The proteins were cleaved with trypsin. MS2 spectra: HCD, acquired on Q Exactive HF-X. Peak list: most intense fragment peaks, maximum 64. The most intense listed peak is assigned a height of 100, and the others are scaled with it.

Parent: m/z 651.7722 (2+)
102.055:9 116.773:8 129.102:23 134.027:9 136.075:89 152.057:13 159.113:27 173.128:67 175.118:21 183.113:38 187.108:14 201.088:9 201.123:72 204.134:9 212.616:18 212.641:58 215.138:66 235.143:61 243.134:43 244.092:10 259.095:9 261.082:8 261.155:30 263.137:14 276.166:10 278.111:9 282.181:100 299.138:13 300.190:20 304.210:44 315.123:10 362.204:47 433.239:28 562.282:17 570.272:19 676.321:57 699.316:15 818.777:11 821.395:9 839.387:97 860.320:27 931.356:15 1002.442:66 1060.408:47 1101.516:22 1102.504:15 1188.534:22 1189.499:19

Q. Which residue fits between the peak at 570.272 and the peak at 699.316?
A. The gap equals 129.044 and corresponds to glutamate (E), which has a residue mass of 129.043.

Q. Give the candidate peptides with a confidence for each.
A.
1. IEEAC(cm)EMYTR - 99%

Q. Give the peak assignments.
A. 175.118 y1, 276.166 y2, 570.272 y4, 699.316 y5, 860.320 y6, 931.356 y7, 1060.408 y8, 243.134 b2, 215.138 a2, 102.055 immonium E, 136.075 immonium Y
Likely co-fragmented peptide: ISVYYNEATGGK, 2+, precursor 651.32. Ions: 201.123 b2, 204.134 y2, 261.155 y3, 300.190 b3, 362.204 y4, 433.239 y5, 562.282 y6, 676.321 y7, 839.387 y8, 1101.516 y10